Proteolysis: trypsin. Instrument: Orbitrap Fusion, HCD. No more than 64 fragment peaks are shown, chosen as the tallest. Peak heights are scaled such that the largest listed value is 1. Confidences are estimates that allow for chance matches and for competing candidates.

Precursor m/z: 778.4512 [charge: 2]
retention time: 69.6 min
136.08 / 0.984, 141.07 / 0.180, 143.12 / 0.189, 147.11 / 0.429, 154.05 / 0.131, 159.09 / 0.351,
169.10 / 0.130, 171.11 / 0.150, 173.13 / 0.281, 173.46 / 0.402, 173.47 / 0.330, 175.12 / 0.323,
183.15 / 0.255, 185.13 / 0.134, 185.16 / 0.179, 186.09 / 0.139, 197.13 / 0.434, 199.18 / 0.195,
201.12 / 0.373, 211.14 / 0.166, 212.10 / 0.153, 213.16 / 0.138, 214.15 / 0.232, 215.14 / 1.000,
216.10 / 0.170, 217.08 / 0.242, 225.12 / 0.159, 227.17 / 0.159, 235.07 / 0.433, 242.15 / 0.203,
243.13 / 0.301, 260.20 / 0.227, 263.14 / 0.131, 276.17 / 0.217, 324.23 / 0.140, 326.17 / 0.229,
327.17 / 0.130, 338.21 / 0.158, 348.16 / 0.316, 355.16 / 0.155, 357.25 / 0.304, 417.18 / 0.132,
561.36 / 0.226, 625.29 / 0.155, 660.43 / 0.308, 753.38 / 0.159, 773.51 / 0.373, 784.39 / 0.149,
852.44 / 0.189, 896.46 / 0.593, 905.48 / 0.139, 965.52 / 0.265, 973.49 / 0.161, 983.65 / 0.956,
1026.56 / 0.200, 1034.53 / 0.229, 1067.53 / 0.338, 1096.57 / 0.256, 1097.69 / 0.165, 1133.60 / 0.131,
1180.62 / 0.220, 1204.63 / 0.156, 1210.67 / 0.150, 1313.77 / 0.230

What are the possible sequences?
1. EITDNPIIVTSILK (secure)

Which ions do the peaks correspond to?
147.11: y1
215.14: a2
225.12: b2-H2O
243.13: b2
260.20: y2
324.23: internal PII
326.17: b3-H2O
561.36: y5
660.43: y6
773.51: y7
983.65: y9
1097.69: y10
1313.77: y12

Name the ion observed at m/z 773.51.
Assignment for m/z 773.51: y7, i.e. the last 7 residues (IVTSILK), charge 1+.

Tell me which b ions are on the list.
b2.

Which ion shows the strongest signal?
The identity of the m/z 215.14 peak is a2: the first 2 residues (EI), charge 1+, minus CO.